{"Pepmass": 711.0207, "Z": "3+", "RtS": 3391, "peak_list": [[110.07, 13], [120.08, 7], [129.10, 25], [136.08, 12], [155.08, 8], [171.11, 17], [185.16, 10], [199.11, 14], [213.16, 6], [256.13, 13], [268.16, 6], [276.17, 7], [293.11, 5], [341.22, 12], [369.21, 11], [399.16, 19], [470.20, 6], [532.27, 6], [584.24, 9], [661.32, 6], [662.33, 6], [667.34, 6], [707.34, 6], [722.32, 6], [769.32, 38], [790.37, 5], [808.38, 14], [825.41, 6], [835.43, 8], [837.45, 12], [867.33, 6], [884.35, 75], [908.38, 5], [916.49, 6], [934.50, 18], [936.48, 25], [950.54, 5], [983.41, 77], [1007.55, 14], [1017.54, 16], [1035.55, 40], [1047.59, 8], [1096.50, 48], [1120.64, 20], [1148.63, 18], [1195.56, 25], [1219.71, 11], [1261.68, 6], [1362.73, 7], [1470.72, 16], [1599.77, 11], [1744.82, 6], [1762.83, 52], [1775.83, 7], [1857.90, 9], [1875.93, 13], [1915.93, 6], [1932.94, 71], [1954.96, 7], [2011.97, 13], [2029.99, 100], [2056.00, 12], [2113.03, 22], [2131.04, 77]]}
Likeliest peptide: TPGLYEFKVIVDGQNAHGEG, 0.99
Modified residues: none | Calculated monoisotopic mass: 2130.0382 Da | Explained intensity: 86% | Bond coverage: 16 of 19 | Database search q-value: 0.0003 | Species: Bos taurus | Measured neutral mass: 2130.040 Da
Assignments: 110.07 is imm H, 120.08 is imm F, 136.08 is imm Y, 155.08 is int(PG), 171.11 is a2, 185.16 is int(VI-28), 199.11 is b2, 213.16 is int(VI), 256.13 is b3, 268.16 is int(PGL), 276.17 is int(FK), 293.11 is int(YE), 341.22 is a4, 369.21 is b4, 399.16 is y4, 470.20 is y5, 532.27 is b5, 584.24 is y6, 661.32 is b6, 662.33 is y13^2+, 707.34 is int(PGLYEF), 769.32 is y8, 790.37 is b7-18, 808.38 is b7, 867.33 is y9-17, 884.35 is y9, 936.48 is b8, 983.41 is y10, 1007.55 is a9, 1017.54 is b9-18, 1035.55 is b9, 1096.50 is y11, 1120.64 is a10, 1148.63 is b10, 1195.56 is y12, 1362.73 is b12, 1470.72 is y14, 1599.77 is y15, 1744.82 is y16-18, 1762.83 is y16, 1857.90 is y17-18, 1875.93 is y17, 1915.93 is y18-17, 1932.94 is y18, 2011.97 is y19-18, 2029.99 is y19, 2056.00 is b19, 2131.04 is precursor

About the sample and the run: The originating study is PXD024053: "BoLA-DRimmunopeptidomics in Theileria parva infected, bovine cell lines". The specimen is from Bos taurus. Note that the peptides were measured with no protease digestion.